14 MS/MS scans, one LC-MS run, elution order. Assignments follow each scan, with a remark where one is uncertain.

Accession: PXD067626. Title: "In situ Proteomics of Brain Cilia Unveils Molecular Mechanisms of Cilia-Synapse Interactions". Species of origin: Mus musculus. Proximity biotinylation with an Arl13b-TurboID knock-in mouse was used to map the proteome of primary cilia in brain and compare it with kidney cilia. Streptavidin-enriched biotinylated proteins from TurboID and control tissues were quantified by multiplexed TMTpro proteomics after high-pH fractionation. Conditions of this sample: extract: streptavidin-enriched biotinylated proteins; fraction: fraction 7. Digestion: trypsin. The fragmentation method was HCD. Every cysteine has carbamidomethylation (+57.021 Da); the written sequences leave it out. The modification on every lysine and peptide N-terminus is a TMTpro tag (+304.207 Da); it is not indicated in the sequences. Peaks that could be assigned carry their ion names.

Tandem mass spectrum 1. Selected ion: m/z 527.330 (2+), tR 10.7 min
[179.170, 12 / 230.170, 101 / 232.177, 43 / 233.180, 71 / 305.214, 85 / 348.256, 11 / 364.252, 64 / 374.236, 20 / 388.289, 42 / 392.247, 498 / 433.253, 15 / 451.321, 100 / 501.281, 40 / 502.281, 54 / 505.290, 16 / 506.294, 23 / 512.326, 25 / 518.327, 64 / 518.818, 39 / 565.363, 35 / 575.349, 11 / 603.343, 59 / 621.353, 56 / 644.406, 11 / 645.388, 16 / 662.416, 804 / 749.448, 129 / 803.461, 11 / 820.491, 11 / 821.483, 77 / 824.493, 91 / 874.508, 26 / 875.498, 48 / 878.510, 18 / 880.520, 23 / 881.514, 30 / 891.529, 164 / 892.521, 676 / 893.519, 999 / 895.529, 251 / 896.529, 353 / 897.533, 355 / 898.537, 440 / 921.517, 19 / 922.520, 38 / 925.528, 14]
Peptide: unknown

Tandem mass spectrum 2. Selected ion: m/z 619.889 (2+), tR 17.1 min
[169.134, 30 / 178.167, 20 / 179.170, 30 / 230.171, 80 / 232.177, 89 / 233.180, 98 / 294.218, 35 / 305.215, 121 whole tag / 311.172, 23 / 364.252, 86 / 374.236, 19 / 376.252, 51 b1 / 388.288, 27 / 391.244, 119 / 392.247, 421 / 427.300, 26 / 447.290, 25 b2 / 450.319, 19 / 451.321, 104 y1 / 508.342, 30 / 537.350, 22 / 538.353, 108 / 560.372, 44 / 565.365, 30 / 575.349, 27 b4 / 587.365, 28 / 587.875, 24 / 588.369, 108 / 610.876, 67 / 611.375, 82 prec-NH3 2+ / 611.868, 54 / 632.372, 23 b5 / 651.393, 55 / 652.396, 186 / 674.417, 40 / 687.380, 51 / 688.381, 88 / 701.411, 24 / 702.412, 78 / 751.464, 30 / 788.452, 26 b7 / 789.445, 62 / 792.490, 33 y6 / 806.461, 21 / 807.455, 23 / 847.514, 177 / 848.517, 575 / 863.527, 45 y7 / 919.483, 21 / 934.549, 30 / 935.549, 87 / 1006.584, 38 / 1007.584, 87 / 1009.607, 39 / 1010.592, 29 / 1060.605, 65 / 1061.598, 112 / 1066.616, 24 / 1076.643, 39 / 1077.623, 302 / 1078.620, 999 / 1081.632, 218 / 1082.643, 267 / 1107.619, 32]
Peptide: AAAGGGVK
Assignment confidence: 55%
Close rivals: AAGNAVK [5%]; other [40%]

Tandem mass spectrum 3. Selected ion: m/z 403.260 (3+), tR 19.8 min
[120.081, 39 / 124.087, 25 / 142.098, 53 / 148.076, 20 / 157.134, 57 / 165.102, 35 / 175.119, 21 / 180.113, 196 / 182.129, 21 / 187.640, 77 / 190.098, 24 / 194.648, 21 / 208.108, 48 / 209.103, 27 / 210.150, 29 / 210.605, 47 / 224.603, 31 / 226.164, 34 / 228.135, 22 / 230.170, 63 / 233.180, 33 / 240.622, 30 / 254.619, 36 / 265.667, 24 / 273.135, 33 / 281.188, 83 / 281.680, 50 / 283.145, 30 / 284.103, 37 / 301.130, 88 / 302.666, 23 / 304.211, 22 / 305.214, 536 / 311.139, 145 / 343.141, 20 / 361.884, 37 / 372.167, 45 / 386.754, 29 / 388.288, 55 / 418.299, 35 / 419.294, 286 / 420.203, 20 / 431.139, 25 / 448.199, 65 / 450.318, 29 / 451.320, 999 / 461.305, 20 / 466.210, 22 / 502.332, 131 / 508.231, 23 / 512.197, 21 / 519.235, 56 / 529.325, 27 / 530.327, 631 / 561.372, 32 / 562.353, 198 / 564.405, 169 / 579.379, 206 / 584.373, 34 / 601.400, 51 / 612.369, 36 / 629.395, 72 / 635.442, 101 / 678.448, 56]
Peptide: no peptide assigned

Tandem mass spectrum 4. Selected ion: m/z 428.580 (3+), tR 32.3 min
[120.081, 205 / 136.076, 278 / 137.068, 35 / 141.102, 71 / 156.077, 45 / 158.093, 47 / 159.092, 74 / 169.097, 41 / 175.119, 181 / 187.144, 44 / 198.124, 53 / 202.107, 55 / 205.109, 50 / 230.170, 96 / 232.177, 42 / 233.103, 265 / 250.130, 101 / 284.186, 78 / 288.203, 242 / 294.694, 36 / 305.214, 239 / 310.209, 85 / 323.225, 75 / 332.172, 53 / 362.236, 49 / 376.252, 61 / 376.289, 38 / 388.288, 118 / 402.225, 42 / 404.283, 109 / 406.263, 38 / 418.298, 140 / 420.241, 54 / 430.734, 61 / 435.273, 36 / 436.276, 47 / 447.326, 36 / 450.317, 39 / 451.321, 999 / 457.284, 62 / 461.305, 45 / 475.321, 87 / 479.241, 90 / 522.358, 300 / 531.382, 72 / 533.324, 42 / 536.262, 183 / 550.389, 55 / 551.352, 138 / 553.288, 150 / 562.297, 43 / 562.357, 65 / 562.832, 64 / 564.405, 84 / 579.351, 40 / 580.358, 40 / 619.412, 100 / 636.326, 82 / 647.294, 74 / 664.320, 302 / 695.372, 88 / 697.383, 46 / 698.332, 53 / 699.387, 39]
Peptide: no reliable match

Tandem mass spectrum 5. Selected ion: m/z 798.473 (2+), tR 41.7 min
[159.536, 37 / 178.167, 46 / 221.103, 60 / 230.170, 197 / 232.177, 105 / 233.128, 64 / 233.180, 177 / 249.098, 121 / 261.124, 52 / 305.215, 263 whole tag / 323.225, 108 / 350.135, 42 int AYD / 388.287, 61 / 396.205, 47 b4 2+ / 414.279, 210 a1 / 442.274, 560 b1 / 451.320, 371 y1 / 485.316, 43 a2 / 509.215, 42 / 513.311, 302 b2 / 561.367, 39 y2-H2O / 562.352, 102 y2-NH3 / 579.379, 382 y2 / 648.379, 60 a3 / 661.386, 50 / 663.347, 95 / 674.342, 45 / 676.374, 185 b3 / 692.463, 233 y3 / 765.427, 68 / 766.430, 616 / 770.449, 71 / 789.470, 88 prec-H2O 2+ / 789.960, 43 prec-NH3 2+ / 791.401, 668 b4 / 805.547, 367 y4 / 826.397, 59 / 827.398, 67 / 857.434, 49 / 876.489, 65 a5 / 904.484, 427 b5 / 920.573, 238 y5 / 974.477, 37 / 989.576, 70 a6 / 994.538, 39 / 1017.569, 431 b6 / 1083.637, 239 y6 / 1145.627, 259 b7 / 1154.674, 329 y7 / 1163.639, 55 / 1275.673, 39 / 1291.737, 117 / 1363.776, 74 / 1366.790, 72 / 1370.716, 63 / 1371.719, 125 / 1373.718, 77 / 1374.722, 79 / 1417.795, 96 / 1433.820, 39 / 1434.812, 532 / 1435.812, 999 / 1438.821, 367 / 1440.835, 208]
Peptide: HAYDLIQK
Assignment confidence: 99%
Explained intensity: 54%

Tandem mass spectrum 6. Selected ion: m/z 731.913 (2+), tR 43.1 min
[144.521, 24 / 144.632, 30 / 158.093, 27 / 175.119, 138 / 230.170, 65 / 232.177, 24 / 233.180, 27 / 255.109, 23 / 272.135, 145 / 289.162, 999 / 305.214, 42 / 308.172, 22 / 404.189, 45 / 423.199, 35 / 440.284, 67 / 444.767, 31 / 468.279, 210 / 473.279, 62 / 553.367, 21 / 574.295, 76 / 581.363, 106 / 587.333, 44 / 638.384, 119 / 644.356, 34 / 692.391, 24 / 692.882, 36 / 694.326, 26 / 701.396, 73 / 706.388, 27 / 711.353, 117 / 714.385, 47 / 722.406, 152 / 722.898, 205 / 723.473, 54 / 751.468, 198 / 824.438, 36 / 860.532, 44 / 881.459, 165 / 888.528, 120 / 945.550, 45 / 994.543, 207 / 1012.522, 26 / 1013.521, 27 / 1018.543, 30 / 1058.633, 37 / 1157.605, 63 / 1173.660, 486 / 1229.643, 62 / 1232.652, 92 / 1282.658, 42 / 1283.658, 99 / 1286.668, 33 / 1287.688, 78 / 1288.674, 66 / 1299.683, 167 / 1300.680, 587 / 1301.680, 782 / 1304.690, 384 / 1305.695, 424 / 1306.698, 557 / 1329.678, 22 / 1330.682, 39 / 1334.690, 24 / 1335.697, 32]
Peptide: unassigned

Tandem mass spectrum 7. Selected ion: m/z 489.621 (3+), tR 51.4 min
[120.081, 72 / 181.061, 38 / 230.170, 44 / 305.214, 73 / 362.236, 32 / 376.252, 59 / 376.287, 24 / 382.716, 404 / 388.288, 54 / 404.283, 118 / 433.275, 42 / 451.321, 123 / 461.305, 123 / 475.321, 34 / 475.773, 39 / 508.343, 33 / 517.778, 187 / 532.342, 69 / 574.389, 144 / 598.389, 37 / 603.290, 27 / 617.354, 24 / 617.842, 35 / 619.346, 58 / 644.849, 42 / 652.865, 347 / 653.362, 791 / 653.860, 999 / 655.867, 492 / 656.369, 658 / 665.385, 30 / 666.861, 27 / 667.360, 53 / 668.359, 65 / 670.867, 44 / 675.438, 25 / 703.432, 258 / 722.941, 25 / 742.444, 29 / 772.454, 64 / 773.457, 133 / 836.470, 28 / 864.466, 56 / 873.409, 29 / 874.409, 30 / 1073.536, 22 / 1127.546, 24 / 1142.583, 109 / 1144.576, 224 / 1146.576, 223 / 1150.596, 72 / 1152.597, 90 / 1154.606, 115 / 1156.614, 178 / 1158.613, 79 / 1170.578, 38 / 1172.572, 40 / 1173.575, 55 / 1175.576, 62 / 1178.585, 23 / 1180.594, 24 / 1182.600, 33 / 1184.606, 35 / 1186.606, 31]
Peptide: no peptide assigned

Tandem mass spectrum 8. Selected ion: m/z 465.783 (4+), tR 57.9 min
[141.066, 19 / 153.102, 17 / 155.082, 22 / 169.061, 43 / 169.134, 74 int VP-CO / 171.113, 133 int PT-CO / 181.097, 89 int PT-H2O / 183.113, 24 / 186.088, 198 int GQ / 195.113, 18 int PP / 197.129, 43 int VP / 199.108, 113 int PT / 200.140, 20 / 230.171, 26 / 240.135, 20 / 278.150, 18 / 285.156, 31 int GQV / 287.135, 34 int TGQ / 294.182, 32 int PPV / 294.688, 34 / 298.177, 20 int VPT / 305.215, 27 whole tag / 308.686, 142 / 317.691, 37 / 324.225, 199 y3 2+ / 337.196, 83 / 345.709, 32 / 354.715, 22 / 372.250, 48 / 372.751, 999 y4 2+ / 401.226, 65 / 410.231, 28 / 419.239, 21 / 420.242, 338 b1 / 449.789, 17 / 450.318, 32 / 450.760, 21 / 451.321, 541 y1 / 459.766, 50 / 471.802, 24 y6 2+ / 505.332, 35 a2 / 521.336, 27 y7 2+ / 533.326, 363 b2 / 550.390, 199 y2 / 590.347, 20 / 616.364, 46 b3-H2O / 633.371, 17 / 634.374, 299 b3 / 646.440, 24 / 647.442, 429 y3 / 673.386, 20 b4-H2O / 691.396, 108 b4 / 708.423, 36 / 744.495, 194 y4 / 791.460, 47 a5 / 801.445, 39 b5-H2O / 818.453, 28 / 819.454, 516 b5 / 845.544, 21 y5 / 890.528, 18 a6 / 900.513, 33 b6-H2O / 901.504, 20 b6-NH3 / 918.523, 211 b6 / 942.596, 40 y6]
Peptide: DLTGQVPTPPVK
Assignment confidence: 99%
Explained intensity: 85%

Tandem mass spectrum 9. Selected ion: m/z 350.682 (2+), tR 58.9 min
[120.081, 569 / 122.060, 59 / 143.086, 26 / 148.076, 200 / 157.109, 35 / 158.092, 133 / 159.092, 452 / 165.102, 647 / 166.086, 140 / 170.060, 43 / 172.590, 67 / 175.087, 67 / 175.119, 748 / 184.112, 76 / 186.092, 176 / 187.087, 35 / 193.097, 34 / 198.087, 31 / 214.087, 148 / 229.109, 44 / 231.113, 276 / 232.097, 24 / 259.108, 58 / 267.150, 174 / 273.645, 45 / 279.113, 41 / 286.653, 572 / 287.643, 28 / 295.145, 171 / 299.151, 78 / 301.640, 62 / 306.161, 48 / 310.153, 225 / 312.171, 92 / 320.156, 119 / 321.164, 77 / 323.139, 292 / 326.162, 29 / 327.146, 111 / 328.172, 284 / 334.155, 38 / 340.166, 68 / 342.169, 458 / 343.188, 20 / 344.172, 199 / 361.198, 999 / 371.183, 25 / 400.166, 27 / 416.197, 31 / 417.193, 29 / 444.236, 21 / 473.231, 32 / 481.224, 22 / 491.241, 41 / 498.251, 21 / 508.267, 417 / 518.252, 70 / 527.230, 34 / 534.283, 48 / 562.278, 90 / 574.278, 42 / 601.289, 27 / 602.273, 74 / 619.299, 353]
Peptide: unassigned

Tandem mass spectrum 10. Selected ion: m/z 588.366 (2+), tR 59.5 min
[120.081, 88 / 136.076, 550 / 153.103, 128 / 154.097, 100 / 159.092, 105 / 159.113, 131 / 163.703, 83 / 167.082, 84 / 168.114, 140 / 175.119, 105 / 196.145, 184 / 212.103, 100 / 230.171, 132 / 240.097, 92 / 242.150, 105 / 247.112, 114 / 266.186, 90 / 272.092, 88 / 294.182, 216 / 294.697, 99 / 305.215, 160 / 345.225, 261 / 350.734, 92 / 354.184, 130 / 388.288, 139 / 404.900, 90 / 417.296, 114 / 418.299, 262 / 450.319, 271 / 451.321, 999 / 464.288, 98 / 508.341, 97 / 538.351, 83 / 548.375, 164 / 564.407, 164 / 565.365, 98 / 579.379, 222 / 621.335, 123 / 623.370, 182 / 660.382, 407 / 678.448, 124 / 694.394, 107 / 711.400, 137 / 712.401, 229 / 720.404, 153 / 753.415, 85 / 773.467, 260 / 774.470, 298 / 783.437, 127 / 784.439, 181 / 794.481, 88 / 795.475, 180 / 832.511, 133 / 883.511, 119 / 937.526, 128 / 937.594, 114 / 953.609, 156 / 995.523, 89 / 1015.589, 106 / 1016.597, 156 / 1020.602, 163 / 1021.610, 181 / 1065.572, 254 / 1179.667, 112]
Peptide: no reliable match

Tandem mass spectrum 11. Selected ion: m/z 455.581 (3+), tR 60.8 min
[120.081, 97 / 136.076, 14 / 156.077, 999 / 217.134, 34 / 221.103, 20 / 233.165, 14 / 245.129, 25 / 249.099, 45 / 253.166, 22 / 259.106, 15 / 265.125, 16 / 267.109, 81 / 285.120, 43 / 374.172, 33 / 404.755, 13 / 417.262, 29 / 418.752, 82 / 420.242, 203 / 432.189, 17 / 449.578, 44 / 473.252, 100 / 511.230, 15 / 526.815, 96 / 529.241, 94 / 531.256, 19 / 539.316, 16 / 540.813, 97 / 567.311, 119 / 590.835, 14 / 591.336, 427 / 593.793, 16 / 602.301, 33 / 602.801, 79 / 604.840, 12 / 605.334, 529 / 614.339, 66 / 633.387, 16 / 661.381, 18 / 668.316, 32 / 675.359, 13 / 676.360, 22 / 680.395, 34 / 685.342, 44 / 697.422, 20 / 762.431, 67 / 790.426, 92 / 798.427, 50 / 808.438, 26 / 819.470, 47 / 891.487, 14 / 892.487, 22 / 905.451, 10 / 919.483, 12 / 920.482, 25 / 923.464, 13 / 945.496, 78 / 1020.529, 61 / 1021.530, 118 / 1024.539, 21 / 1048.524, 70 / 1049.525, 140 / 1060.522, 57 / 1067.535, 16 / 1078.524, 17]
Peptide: no reliable match

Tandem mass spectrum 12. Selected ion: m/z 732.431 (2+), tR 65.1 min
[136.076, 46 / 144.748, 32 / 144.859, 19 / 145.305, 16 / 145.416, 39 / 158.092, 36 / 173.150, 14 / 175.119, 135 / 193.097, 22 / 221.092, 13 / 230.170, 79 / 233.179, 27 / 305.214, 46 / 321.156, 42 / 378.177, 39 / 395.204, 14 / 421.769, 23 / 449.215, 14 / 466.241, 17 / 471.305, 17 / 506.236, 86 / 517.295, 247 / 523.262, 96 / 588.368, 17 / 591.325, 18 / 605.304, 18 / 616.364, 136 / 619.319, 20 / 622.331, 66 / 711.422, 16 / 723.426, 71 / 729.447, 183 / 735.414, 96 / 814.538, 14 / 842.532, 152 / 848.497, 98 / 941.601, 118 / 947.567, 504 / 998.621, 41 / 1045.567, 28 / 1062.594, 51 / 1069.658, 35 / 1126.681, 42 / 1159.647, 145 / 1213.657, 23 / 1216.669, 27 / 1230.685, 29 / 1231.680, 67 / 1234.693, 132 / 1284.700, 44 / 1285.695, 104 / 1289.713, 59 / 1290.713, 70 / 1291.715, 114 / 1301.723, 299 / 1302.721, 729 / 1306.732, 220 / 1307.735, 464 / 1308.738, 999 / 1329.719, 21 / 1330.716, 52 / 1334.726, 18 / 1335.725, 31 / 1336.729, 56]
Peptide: unassigned

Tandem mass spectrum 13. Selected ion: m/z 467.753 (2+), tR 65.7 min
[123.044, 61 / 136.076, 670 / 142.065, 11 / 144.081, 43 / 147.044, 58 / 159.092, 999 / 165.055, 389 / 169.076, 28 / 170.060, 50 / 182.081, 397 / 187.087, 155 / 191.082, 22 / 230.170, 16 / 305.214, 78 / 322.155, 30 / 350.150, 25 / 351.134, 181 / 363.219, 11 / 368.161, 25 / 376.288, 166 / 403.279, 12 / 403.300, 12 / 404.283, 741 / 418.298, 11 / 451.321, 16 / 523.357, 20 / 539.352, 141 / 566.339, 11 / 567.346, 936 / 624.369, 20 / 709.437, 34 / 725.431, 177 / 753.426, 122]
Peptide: unassigned

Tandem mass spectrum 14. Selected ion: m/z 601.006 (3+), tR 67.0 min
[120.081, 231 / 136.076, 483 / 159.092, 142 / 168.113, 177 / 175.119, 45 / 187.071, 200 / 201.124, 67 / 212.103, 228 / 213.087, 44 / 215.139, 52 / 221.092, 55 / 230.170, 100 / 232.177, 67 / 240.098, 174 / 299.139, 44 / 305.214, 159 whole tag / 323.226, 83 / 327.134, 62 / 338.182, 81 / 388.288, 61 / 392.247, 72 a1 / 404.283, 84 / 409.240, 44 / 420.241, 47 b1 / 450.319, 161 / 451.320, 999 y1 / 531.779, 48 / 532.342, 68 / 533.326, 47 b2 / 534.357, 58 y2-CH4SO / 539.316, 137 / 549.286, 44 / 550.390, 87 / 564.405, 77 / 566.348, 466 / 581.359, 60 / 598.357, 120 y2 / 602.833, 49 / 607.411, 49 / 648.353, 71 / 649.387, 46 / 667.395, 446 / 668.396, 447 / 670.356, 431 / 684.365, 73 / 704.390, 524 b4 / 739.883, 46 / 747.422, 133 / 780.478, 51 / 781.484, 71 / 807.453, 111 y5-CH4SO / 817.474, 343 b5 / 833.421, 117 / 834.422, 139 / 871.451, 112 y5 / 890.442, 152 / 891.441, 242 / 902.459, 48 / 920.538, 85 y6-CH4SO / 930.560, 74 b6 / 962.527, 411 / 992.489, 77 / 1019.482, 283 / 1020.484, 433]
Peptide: DIGNIISDAM[Oxidation]K
Assignment confidence: 85%
Close rivals: other [15%]
Explained intensity: 27%